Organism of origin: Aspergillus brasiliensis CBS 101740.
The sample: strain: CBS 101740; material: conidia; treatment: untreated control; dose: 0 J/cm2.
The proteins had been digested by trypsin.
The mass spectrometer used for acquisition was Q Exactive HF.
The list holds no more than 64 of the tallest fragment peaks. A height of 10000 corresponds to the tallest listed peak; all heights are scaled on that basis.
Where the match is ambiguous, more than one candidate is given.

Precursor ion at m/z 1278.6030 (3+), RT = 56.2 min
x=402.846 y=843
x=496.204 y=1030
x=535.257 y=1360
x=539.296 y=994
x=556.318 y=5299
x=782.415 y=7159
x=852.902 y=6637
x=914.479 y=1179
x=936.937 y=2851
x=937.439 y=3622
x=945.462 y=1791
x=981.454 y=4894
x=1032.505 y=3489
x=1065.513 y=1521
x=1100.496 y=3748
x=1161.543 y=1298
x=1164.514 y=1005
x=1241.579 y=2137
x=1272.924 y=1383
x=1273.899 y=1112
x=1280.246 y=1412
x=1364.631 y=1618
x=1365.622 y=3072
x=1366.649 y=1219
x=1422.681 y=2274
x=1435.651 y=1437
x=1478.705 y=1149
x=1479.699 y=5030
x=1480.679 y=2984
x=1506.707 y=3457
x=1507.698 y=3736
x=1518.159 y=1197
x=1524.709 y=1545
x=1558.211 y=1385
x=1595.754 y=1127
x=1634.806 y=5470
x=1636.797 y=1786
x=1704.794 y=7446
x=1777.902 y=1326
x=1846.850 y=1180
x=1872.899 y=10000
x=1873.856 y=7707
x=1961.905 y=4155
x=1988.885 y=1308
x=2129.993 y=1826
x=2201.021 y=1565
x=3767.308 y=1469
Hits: {"GTVNYWPNRFEAAKPDDPAPQGGGFESYPEPVQGR": "90%"}
Mods: none; Precursor mass error: +0.0 ppm; Matched intensity: 76%; Organism: Aspergillus brasiliensis; Order taken from the database: G1-Y5, W6-E11, P15-D16, P18-A19, P20-Q21, G24-F25, P29-E30, P31-R35
Ions assigned:
556.318 → y(5)
782.415 → y(7) +PE
945.462 → y(8) +Y
1032.505 → y(9) +S
1161.543 → y(10) +E
1365.622 → y(12) +GF
1422.681 → y(13) +G
1479.699 → y(14) +G
1704.794 → y(16) +PQ
852.902 → y(16)^2+
1872.899 → y(18) +PA
936.937 → y(18)^2+
1100.496 → y(21)^2+ +PDD
535.257 → b(5)
1364.631 → b(11)
1435.651 → b(12) +A
1506.707 → b(13) +A
1634.806 → b(14) +K
1846.850 → b(16) +PD
1961.905 → b(17) +D
981.454 → b(17)^2+
2129.993 → b(19) +PA
1065.513 → b(19)^2+
539.296 → y(5)-NH3
1518.159 → b(28)-NH3^2+
1478.705 → a(13)
1272.924 → precursor-NH3^3+
496.204 → int. PDDPA
937.439 → y(18)^2+ isotope
1507.698 → b(13) isotope